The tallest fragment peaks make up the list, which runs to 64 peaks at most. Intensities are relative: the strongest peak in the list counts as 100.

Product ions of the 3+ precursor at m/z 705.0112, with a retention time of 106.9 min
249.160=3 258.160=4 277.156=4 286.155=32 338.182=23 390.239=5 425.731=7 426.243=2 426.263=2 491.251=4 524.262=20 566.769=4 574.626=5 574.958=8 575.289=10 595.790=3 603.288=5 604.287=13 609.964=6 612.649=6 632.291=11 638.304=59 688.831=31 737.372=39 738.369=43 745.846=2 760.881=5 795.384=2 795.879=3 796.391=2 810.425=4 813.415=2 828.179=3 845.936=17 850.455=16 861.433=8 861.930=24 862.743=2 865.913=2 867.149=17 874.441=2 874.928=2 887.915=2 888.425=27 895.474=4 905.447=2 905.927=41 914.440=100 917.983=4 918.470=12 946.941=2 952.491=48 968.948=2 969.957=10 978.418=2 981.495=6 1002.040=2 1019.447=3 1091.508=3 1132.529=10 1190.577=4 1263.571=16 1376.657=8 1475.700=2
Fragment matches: 338.18 = y2; 524.26 = y3; 638.30 = y4; 737.37 = y5; 850.46 = y6; 425.73 = y6^2+; 981.50 = y7; 491.25 = y7^2+; 865.91 = y14^2+; 914.44 = y15^2+; 609.96 = y15^3+; 286.16 = b2; 603.29 = b5; 1019.45 = b9; 1132.53 = b10; 1263.57 = b11; 1376.66 = b12; 905.93 = y15-NH3^2+; 258.16 = a2
Interpretation: VWPGYVSDDLMLVNWYR - 99%
Modified residues: none | Molecular formula: C100H141N23O26S | Intensity explained: 52% | Bonds covered: 10 of 16 | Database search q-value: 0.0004 | Stretches of unproven order: V1-W2, G4-Y5, V6-D9, Y16-R17

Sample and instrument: The study develops a proteomic stable isotope probing method that identifies and quantifies 15N incorporation into thousands of proteins from microbial community samples. It was validated with acid mine drainage biofilm standards of known 15N enrichment and then used to follow 15N flow from established into regrowing biofilms over time. These runs are repeat injections of one dynamic SIP sample at the first time point. Conditions of this sample: organism: acid mine drainage microbial community; material: biofilm; time: time point 0; setting: laboratory bioreactor, 40 °C, aerobic. Proteins were proteolysed with trypsin. The mass spectrometer used was LTQ Orbitrap Velos, with CID as the fragmentation method.